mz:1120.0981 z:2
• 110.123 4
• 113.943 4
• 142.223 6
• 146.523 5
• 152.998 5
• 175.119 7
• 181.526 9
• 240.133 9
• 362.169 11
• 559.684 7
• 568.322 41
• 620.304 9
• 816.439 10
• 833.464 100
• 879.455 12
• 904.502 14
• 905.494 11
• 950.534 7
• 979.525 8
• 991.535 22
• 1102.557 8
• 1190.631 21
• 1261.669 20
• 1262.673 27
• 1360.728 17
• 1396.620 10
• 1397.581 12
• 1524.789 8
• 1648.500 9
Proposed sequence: VFDILQYVAAQSAPPAPPAQR
Conf.: 90%
Chemical formula: C103H159N27O29
Mass error: +0.9 ppm
Intensity explained: 71%
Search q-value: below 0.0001
From protein: HVA22-like protein (KIW84_050439, A0A9D4WJW5)
Location: 135-155
Measured neutral mass: 2238.182 Da
Order not shown by the fragments: V1-D3, I4-Y7, A10-Q11, P14-A16, P17-Q20
Peak annotations:
| m/z | ion |
|---|---|
| 175.119 | y1 |
| 568.322 | y5 |
| 833.464 | y8 |
| 904.502 | y9 |
| 991.535 | y10 |
| 1190.631 | y12 |
| 1261.669 | y13 |
| 1360.728 | y14 |
| 362.169 | b3 |
| 879.455 | b7 |
| 816.439 | y8-NH3 |
| 1102.557 | y11-NH3 |
| 1262.673 | y13 isotope |

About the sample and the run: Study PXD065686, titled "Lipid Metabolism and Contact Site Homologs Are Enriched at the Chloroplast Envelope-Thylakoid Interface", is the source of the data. The sample was prepared from Lathyrus oleraceus. Recorded for this sample: material: chloroplast membrane fraction; extract: sucrose gradient membrane fraction, in-gel tryptic digest. Proteins were proteolysed with trypsin. MS instrument: Orbitrap Eclipse.